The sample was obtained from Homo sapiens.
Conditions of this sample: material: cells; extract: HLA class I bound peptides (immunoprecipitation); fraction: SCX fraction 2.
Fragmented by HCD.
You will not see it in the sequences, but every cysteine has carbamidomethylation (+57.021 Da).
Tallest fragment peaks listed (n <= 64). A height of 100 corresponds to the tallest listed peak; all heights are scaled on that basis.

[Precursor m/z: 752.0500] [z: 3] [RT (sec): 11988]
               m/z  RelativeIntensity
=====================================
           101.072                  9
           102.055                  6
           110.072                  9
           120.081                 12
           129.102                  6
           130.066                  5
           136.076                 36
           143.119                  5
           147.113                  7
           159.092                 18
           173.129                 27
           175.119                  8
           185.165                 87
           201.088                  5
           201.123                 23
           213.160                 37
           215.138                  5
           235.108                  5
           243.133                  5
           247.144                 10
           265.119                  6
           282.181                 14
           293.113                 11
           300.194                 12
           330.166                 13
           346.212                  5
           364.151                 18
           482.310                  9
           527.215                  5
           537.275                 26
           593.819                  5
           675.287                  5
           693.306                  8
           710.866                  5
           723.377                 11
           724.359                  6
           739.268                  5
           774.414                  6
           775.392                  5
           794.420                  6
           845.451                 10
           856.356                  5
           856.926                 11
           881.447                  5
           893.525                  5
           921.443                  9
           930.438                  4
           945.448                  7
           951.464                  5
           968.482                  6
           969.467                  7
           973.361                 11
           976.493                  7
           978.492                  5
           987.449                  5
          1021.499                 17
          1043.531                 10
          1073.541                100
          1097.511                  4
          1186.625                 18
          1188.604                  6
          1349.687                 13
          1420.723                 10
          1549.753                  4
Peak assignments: 102.06 [E immonium]; 129.10 [y1-H2O]; 136.08 [Y immonium]; 147.11 [y1]; 173.13 [int IS-CO]; 185.17 [a2]; 201.09 [int EA]; 201.12 [int IS]; 213.16 [b2]; 215.14 [int LE-CO]; 235.11 [int AY]; 243.13 [int LE]; 265.12 [int EY-CO]; 282.18 [b3-H2O]; 293.11 [int EY]; 300.19 [b3]; 330.17 [int SLE]; 364.15 [int YEA]; 527.22 [int YEAY]; 537.28 [y9 2+]; 593.82 [y10 2+]; 710.87 [y12 2+]; 774.41 [y6]; 775.39 [y13 2+]; 845.45 [y7]; 856.93 [y14 2+]; 921.44 [y15 2+]; 969.47 [y16-NH3 2+]; 976.49 [y8]; 1021.50 [y17 2+]; 1073.54 [y9]; 1186.63 [y10]; 1349.69 [y11]; 1420.72 [y12]; 1549.75 [y13]
Candidates:
1) VISLEYEAYLPMAENEVRK - very strong, 99%
Monoisotopic mass: 2253.1351 Da
Error: -3.1 ppm
Matched intensity: 74%
Cleavages seen: 13 of 18
Protein: Molybdopterin synthase catalytic subunit (MOCS2, O96007)
Protein positions: 87-105
Protein's organism: Homo sapiens
Measured neutral mass: 2253.128 Da